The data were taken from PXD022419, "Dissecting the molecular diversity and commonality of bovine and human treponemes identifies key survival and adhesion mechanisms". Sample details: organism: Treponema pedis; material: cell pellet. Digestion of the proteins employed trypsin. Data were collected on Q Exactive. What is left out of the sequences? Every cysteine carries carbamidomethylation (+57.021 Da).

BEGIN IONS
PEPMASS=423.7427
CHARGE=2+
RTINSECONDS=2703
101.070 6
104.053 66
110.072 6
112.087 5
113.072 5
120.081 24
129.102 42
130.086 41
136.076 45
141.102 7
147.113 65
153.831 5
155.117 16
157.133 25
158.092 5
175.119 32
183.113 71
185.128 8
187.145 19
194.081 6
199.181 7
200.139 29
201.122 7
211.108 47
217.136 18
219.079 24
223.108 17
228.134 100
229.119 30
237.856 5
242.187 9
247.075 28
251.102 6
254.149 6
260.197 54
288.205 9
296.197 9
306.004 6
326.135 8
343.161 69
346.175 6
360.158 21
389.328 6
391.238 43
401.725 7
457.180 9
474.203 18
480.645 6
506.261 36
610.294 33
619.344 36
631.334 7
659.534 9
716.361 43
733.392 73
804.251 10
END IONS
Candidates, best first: {"LNLDMLK": "firm"}
Elemental formula: C37H67N9O11S; Share of listed intensity explained: 65%; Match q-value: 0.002; Protein match: Exopolysaccharide biosynthesis protein (TPE_1113, S6A8C9); Order not fixed by the main ion series: none
Matched peaks:
| m/z | ion |
|---|---|
| 104.053 | immonium M |
| 129.102 | y1-H2O |
| 130.086 | y1-NH3 |
| 147.113 | y1 |
| 200.139 | a2 |
| 201.122 | internal LD-CO |
| 211.108 | b2-NH3 |
| 219.079 | internal DM-CO |
| 228.134 | b2 |
| 229.119 | internal LD |
| 242.187 | y2-H2O |
| 247.075 | internal DM |
| 260.197 | y2 |
| 343.161 | internal NLD |
| 360.158 | internal LDM |
| 391.238 | y3 |
| 474.203 | internal NLDM |
| 506.261 | y4 |
| 619.344 | y5 |
| 716.361 | y6-NH3 |
| 733.392 | y6 |